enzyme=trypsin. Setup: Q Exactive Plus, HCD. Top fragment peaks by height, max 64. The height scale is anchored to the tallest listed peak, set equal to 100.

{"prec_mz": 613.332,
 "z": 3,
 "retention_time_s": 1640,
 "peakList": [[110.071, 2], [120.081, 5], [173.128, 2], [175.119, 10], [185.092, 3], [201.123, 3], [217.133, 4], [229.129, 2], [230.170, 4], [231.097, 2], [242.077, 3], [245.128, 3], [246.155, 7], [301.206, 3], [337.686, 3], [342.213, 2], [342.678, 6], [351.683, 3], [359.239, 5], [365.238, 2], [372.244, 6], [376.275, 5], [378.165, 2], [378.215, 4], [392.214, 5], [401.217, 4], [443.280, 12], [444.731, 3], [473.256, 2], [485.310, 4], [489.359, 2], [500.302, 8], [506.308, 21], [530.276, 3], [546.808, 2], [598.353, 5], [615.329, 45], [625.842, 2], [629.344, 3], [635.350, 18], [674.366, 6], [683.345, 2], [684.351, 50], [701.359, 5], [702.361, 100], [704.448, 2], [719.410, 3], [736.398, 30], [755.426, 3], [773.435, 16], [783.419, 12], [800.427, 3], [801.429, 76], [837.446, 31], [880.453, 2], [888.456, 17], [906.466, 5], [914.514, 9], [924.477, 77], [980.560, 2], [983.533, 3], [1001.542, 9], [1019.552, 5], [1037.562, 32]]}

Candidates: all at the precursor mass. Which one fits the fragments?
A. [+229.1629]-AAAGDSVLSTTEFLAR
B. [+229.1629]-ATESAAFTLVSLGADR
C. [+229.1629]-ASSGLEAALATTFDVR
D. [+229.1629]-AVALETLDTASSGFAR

A fits best.

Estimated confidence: confident
Assignments: F immonium (120.081) | int(LS-CO) (173.128) | y1 (175.119) | int(LS) (201.123) | y2-NH3 (229.129) | intact tag (230.170) | int(TE) (231.097) | y2 (246.155) | b1 (301.206) | y3-NH3 (342.213) | y3 (359.239) | b2 (372.244) | int(TEF) (378.165) | b3 (443.280) | b4 (500.302) | y4 (506.308) | b5 (615.329) | y5 (635.350) | a6 (674.366) | b6-H2O (684.351) | b6 (702.361) | y6 (736.398) | a7 (773.435) | b7-H2O (783.419) | b7 (801.429) | y7 (837.446) | y8-H2O (906.466) | b8 (914.514) | y8 (924.477) | b9-H2O (983.533) | b9 (1001.542) | y9-H2O (1019.552) | y9 (1037.562)